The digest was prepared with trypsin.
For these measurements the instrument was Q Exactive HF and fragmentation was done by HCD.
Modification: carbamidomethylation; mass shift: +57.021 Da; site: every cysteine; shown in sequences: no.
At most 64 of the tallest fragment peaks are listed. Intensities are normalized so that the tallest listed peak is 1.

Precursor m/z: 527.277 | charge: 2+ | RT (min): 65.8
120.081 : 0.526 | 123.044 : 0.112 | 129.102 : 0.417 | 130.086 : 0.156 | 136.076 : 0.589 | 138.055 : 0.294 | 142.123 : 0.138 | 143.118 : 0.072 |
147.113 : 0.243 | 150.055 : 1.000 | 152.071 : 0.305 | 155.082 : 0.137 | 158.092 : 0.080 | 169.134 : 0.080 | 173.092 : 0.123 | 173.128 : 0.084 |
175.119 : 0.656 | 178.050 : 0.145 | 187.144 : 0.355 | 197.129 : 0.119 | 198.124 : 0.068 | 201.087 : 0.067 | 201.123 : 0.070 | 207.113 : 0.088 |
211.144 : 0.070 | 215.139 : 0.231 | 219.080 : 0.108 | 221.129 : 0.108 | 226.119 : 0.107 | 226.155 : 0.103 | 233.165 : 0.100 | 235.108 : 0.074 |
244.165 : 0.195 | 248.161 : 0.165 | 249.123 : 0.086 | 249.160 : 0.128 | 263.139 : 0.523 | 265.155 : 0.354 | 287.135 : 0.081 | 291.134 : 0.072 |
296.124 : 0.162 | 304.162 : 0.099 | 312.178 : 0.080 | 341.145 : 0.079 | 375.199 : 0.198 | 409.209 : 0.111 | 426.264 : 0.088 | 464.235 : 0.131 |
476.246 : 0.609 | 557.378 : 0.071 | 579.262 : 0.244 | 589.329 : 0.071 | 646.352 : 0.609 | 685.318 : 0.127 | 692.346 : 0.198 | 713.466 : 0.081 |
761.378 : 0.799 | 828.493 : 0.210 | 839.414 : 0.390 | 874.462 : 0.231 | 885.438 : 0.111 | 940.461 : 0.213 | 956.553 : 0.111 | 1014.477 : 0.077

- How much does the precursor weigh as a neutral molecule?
  Computed: 1052.539 Da. Method: (m/z − 1.00728) × 2.

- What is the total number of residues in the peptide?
  The peptide is 9 residues long.

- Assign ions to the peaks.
  147.113 [y1], 248.161 [y2], 464.235 [y4], 579.262 [y5], 692.346 [y6], 839.414 [y7], 940.461 [y8], 215.139 [b2], 129.102 [y1-18], 130.086 [y1-17], 197.129 [b2-18], 187.144 [a2], 120.081 [imm. F]

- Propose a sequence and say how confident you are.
  1. ITFIDSETK	almost certain, 99%

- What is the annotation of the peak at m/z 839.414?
  The identity of the m/z 839.414 peak is y7: the last 7 residues (FIDSETK), charge 1+.

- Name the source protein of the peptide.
  Serine/threonine-protein kinase 35 (STK35, Q8TDR2), residues 451 to 459.